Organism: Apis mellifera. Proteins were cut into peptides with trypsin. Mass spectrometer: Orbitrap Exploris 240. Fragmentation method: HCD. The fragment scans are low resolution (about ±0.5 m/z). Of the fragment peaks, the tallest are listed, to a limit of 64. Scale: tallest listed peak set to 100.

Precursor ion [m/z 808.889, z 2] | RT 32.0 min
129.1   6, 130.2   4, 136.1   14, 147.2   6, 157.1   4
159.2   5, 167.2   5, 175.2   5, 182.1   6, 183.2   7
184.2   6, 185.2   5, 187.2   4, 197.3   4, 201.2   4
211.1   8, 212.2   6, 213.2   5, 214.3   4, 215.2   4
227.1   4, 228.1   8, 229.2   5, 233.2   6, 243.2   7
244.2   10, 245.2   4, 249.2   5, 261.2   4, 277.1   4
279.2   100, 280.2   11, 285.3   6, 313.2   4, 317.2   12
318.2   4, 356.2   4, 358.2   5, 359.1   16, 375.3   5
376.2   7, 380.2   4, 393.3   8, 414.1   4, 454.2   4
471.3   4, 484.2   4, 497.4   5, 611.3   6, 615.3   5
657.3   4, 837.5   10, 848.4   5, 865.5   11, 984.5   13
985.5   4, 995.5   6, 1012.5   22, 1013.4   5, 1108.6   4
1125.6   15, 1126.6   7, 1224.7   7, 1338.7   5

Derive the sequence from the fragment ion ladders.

The precursor ion at m/z 808.889 carries charge 2+, so its neutral mass is 1615.763 Da.

y ions: C-terminus first, starting mass water plus a proton (19.018):
y1 182.1: +163.1 = Y
y2 279.2: +97.1 = P
y3 393.3: +114.1 = N
Final y -> MH+: 1223.5 = an unresolved gap

b series, reading in from the N-terminus, initial value a proton (1.007):
b2 228.1: +227.1 = maybe A + R, or K/Q + V, or L/I + N; order not shown
b3 356.2: +128.1 = K/Q
b4 471.3: +115.1 = D
b 865.5: +394.2 = an unresolved gap
b 1012.5: +147.0 = F
b 1125.6: +113.1 = L/I
b 1224.7: +99.1 = V
b 1338.7: +114.0 = N
Between the last b ion and the whole peptide (MH+ - H2O): 260.1 = maybe E + M, or F + L/I, or L/I + M(+15.99), or P + Y; order not shown

So far the sequence reads [227.1](K/Q)D[394.2]FLVNPY, with masses in place of the unread parts. Each L may be isoleucine.

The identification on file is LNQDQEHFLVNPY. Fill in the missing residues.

- LN: calculated 227.127, observed 227.1
- QEH: calculated 394.160, observed 394.2
The whole peptide comes to 1615.763 Da, against 1615.763 measured.

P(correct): 99%
Peak annotations: 136.1: Y immonium, 182.1: y1, 211.1: b2-NH3, 228.1: b2, 261.2: y2-H2O, 279.2: y2, 356.2: b3, 375.3: y3-H2O, 376.2: y3-NH3, 393.3: y3, 454.2: b4-NH3, 471.3: b4, 837.5: a7, 848.4: b7-NH3, 865.5: b7, 984.5: a8, 995.5: b8-NH3, 1012.5: b8, 1013.4: b8+i, 1108.6: b9-NH3, 1125.6: b9, 1126.6: b9+i, 1224.7: b10, 1338.7: b11